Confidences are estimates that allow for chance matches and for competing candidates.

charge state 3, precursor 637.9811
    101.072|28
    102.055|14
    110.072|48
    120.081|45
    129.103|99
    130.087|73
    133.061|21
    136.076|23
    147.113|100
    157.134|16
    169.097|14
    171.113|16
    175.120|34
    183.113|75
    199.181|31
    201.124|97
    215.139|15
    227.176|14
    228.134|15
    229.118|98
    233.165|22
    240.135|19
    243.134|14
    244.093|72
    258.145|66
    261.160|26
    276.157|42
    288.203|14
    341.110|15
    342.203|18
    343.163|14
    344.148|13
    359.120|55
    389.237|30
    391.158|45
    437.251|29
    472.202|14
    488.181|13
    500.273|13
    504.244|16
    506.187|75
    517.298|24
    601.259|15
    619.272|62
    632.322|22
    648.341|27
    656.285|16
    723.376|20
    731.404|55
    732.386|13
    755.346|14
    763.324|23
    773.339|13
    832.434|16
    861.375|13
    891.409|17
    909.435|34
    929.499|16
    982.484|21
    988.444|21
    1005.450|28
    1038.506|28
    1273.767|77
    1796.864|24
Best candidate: unknown

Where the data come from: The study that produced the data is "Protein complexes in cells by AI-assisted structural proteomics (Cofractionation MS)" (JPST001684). The origin of the sample is Bacillus subtilis subsp. subtilis str. 168. Conditions of this sample: strain: 168. Protease used: trypsin. Instrument: Q Exactive.